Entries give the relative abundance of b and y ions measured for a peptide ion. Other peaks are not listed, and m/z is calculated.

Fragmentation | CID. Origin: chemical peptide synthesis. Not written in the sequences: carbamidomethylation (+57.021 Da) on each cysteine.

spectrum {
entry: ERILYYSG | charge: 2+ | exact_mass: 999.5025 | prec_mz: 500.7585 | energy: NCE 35
│ peak_mz │ rel. int. │ Ion │
│ 163.0713 │ 210 │ y2 │
│ 286.1510 │ 60 │ b2 │
│ 326.1347 │ 520 │ y3 │
│ 399.2350 │ 50 │ b3 │
│ 419.7265 │ 90 │ b6(2+) │
│ 463.2425 │ 1000 │ b7(2+) │
│ 489.1980 │ 400 │ y4 │
│ 512.3191 │ 520 │ b4 │
│ 602.2820 │ 40 │ y5 │
│ 675.3824 │ 650 │ b5 │
│ 715.3661 │ 80 │ y6 │
│ 838.4457 │ 560 │ b6 │
}

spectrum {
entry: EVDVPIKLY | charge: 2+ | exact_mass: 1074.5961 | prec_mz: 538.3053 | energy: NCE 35
│ peak_mz │ rel. int. │ Ion │
│ 182.0812 │ 50 │ y1 │
│ 229.1183 │ 30 │ b2 │
│ 295.1652 │ 30 │ y2 │
│ 317.2021 │ 10 │ y5(2+) │
│ 344.1452 │ 40 │ b3 │
│ 423.2602 │ 40 │ y3 │
│ 424.2498 │ 10 │ y7(2+) │
│ 443.2137 │ 140 │ b4 │
│ 633.3970 │ 1000 │ y5 │
│ 732.4655 │ 20 │ y6 │
│ 781.4454 │ 20 │ b7 │
│ 847.4924 │ 90 │ y7 │
│ 894.5295 │ 80 │ b8 │
}

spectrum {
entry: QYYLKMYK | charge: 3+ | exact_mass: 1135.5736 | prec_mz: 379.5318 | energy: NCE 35
│ peak_mz │ rel. int. │ Ion │
│ 285.1594 │ 889 │ y4(2+) │
│ 310.1761 │ 111 │ y2 │
│ 341.7014 │ 1000 │ y5(2+) │
│ 423.2331 │ 667 │ y6(2+) │
│ 441.2166 │ 333 │ y3 │
│ 495.7413 │ 333 │ b7(2+) │
│ 504.7648 │ 111 │ y7(2+) │
}

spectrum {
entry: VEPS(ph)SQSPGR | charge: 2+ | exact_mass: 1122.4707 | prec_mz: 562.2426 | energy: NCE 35
│ peak_mz │ rel. int. │ Ion │
│ 229.1183 │ 30 │ b2 │
│ 329.1932 │ 20 │ y3 │
│ 399.6607 │ 80 │ y7(2+) │
│ 416.2252 │ 10 │ y4 │
│ 448.1871 │ 1000 │ y8(2+) │
│ 512.7084 │ 150 │ y9(2+) │
│ 544.2838 │ 40 │ y5 │
│ 895.3669 │ 70 │ y8 │
}

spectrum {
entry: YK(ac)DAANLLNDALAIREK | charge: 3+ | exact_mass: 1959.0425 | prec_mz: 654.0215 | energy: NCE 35
│ peak_mz │ rel. int. │ Ion │
│ 334.1761 │ 130 │ b2 │
│ 400.7531 │ 30 │ y7(2+) │
│ 432.2565 │ 40 │ y3 │
│ 449.2031 │ 50 │ b3 │
│ 466.2478 │ 10 │ b8(2+) │
│ 515.2880 │ 20 │ y9(2+) │
│ 520.2402 │ 20 │ b4 │
│ 545.3406 │ 30 │ y4 │
│ 571.8300 │ 20 │ y10(2+) │
│ 580.7828 │ 20 │ b10(2+) │
│ 591.2773 │ 10 │ b5 │
│ 616.3777 │ 90 │ y5 │
│ 628.3721 │ 20 │ y11(2+) │
│ 685.3936 │ 80 │ y12(2+) │
│ 705.3203 │ 30 │ b6 │
│ 720.9121 │ 120 │ y13(2+) │
│ 729.4617 │ 40 │ y6 │
│ 756.4307 │ 230 │ y14(2+) │
│ 800.4988 │ 40 │ y7 │
│ 813.9441 │ 1000 │ y15(2+) │
│ 818.4043 │ 40 │ b7 │
│ 898.9969 │ 150 │ y16(2+) │
│ 907.4758 │ 10 │ b16(2+) │
│ 915.5258 │ 20 │ y8 │
│ 931.4883 │ 10 │ b8 │
│ 1029.5687 │ 40 │ y9 │
│ 1142.6528 │ 10 │ y10 │
│ 1160.5582 │ 10 │ b10 │
}

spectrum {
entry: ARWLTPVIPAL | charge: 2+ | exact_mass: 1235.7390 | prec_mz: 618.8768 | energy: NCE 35
│ peak_mz │ rel. int. │ Ion │
│ 300.1918 │ 600 │ y3 │
│ 413.2758 │ 40 │ y4 │
│ 469.2845 │ 30 │ b8(2+) │
│ 517.8109 │ 60 │ b9(2+) │
│ 527.3089 │ 30 │ b4 │
│ 553.3295 │ 130 │ b10(2+) │
│ 609.3970 │ 130 │ y6 │
│ 628.3566 │ 100 │ b5 │
│ 710.4447 │ 30 │ y7 │
│ 824.4777 │ 40 │ b7 │
│ 937.5618 │ 1000 │ b8 │
}